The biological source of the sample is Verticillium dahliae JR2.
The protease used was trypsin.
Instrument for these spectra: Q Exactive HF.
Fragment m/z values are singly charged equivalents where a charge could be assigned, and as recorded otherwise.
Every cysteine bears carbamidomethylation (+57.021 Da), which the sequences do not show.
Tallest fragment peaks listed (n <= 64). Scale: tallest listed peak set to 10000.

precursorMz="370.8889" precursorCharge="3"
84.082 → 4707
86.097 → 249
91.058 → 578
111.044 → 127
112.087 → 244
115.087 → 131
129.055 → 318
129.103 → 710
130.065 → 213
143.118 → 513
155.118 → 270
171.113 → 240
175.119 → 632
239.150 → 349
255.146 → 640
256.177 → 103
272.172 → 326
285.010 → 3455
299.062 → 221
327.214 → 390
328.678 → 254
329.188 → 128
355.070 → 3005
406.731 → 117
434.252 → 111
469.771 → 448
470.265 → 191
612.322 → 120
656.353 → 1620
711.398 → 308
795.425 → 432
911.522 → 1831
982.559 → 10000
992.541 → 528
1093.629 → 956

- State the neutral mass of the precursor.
  Applying (m/z − 1.00728) × 3 yields 1109.645 Da.

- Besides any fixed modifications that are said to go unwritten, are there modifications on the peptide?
  No reportable modification.

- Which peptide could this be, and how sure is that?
    KAVRPWTPR (confidence 0.99)

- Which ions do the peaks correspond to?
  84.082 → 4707 [immonium K-NH3]
86.097 → 249 [none]
91.058 → 578 [none]
111.044 → 127 [none]
112.087 → 244 [immonium R-NH3]
115.087 → 131 [none]
129.055 → 318 [none]
129.103 → 710 [none]
130.065 → 213 [none]
143.118 → 513 [internal AV-CO]
155.118 → 270 [none]
171.113 → 240 [internal AV]
175.119 → 632 [y1]
239.150 → 349 [none]
255.146 → 640 [y2-NH3]
256.177 → 103 [internal VR]
272.172 → 326 [y2]
285.010 → 3455 [none]
299.062 → 221 [none]
327.214 → 390 [internal AVR]
328.678 → 254 [y5²⁺]
329.188 → 128 [none]
355.070 → 3005 [none]
406.731 → 117 [y6²⁺]
434.252 → 111 [none]
469.771 → 448 [none]
470.265 → 191 [none]
612.322 → 120 [none]
656.353 → 1620 [y5]
711.398 → 308 [none]
795.425 → 432 [y6-NH3]
911.522 → 1831 [y7]
982.559 → 10000 [y8]
992.541 → 528 [none]
1093.629 → 956 [none]

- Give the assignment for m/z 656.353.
  m/z 656.353 is labelled y5, which refers to the last 5 residues (PWTPR), charge 1+.

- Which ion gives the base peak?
  Peak m/z 982.559 -> y8: the last 8 residues (AVRPWTPR), charge 1+.